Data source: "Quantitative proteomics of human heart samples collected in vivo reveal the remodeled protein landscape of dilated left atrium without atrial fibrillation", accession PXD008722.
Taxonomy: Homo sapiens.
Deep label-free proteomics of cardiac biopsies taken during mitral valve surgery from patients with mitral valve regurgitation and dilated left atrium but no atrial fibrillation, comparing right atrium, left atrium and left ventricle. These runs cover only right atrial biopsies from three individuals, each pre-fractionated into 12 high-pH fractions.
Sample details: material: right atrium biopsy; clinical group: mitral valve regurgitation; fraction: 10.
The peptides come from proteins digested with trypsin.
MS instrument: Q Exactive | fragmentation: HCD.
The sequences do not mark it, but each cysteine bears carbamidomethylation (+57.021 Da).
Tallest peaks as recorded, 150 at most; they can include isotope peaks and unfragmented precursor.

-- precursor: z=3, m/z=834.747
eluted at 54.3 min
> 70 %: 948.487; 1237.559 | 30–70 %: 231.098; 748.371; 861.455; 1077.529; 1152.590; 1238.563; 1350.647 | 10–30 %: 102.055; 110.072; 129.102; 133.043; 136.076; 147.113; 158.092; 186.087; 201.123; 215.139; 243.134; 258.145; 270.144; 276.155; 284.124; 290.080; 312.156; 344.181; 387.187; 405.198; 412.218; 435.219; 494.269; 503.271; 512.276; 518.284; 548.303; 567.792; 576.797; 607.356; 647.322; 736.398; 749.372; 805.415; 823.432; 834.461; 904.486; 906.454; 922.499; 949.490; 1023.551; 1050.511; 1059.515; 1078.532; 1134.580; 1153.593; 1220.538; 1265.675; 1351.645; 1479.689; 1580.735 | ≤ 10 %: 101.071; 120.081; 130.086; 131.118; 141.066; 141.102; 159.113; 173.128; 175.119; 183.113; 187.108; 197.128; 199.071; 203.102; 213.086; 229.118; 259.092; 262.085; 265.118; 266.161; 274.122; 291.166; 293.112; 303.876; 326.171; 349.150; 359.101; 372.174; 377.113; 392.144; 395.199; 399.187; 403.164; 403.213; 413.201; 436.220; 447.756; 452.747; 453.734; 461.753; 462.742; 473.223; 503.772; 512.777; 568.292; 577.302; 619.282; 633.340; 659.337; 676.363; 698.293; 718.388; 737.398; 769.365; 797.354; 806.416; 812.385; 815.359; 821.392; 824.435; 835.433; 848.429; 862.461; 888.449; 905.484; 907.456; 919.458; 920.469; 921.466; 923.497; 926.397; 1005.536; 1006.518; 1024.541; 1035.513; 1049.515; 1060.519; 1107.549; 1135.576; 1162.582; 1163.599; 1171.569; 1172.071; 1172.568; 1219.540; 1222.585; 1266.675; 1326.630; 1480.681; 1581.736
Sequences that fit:
1. HKEVLESVTELCESLTELEEK (confidence 0.99)
PTMs: only the fixed ones
Monoisotopic mass: 2501.2207 Da
Share of listed intensity explained: 77%
Cleavages seen: 19 of 20
Protein: Coiled-coil domain-containing protein 141 (CCDC141, Q6ZP82)
Measured neutral mass: 2501.219 Da
Order taken from the database: H1-K2
Annotation:
m/z 102.055: E immonium
m/z 110.072: H immonium
m/z 129.102: y1-H2O
m/z 130.086: y1-NH3
m/z 133.043: C(cam) immonium
m/z 147.113: y1
m/z 159.113: internal-SV-CO
m/z 173.128: internal-VT-CO
m/z 183.113: internal-VT-H2O
m/z 187.108: internal-SV
m/z 197.128: internal-LT-H2O
m/z 201.123: internal-VT
m/z 203.102: y3++
m/z 213.086: internal-TE-H2O
m/z 215.139: internal-LT
m/z 229.118: internal-EV
m/z 231.098: internal-TE
m/z 243.134: internal-LE
m/z 258.145: y2-H2O
m/z 259.092: internal-EE
m/z 262.085: internal-CE-CO
m/z 266.161: b2
m/z 274.122: internal-LC
m/z 276.155: y2
m/z 290.080: internal-CE
m/z 326.171: internal-TEL-H2O
m/z 344.181: internal-TEL
m/z 359.101: internal-CES-H2O
m/z 372.174: internal-ELE
m/z 377.113: internal-CES
m/z 387.187: y3-H2O
m/z 395.199: b3
m/z 403.164: internal-ELC
m/z 403.213: b7-H2O++
m/z 405.198: y3
m/z 412.218: b7++
m/z 452.747: b8-H2O++
m/z 461.753: b8++
m/z 473.223: internal-TELE
m/z 494.269: b4
m/z 503.271: b9-H2O++
m/z 503.772: b9-H2O++ M+1
m/z 512.276: b9++
m/z 512.777: b9++ M+1
m/z 518.284: y4
m/z 567.792: b10-H2O++
m/z 568.292: b10-H2O++ M+1
m/z 576.797: b10++
m/z 577.302: b10++ M+1
m/z 607.356: b5
m/z 619.282: y10++
m/z 633.340: b11++
m/z 647.322: y5
m/z 718.388: b6-H2O
m/z 736.398: b6
m/z 737.398: b6 M+1
m/z 748.371: y6
m/z 749.372: y6 M+1
m/z 769.365: b13-NH3++
m/z 805.415: b7-H2O
m/z 806.416: b7-H2O M+1
m/z 812.385: b14-H2O++
m/z 821.392: b14++
m/z 823.432: b7
m/z 824.435: b7 M+1
m/z 861.455: y7
m/z 862.461: y7 M+1
m/z 904.486: b8-H2O
m/z 905.484: b8-H2O M+1
m/z 919.458: b16-H2O++
m/z 922.499: b8
m/z 923.497: b8 M+1
m/z 948.487: y8
m/z 949.490: y8 M+1
m/z 1005.536: b9-H2O
m/z 1006.518: b9-NH3
m/z 1023.551: b9
m/z 1049.515: b18++
m/z 1059.515: y9-H2O
m/z 1060.519: y9-H2O M+1
m/z 1077.529: y9
m/z 1078.532: y9 M+1
m/z 1134.580: b10-H2O
m/z 1135.576: b10-H2O M+1
m/z 1152.590: b10
m/z 1153.593: b10 M+1
m/z 1219.540: y10-H2O
m/z 1220.538: y10-NH3
m/z 1237.559: y10
m/z 1238.563: y10 M+1
m/z 1265.675: b11
m/z 1266.675: b11 M+1
m/z 1350.647: y11
m/z 1351.645: y11 M+1
m/z 1479.689: y12
m/z 1480.681: y12 M+1
m/z 1580.735: y13
m/z 1581.736: y13 M+1